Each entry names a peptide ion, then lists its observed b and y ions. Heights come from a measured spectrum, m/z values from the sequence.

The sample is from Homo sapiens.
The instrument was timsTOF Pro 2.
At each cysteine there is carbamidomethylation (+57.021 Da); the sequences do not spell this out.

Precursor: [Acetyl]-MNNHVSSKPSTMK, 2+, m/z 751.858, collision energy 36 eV
288.1013 342 b2
379.2010 814 y3
539.2031 999 b4
563.2858 970 y5
638.2715 328 b5
725.3035 342 b6
778.4128 970 y7
865.4448 642 y8
940.4305 342 b8
964.5132 728 y9
1101.5721 699 y10
1215.6150 314 y11

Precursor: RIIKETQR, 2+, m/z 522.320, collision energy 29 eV
383.2765 500 b3
404.2252 459 y3
511.3715 612 b4
533.2678 999 y4
640.4141 296 b5
661.3628 449 y5
741.4617 336 b6
774.4468 347 y6
869.5203 449 b7
887.5309 336 y7

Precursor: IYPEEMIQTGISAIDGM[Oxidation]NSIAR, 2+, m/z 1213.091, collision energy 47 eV
246.1561 338 y2
560.3151 310 y5
632.2926 647 b5
763.3331 422 b6
764.3719 746 y7
876.4172 324 b7
879.3989 999 y8
992.4830 478 y9
1004.4758 563 b8
1063.5200 802 y10
1105.5234 310 b9
1150.5521 900 y11
1263.6361 295 y12
1275.6289 577 b11
1320.6576 760 y13
1549.7639 605 y15

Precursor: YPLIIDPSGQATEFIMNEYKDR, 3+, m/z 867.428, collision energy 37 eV
374.2074 541 b3
418.2408 999 y3
478.2187 578 y7^2+
487.2915 566 b4
581.3042 505 y4
600.3755 891 b5
715.4025 277 b6
822.8879 144 y13^2+
851.3987 301 y14^2+
899.4873 782 b8
943.4411 373 y16^2+
1000.9545 698 y17^2+
1057.4966 518 y18^2+
1114.0386 169 y19^2+
1170.5807 831 y20^2+

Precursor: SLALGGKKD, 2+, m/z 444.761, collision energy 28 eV
262.1397 189 y2
272.1605 338 b3
385.2445 216 b4
390.2347 382 y3
447.2562 243 y4
504.2776 815 y5
617.3617 414 y6
688.3988 999 y7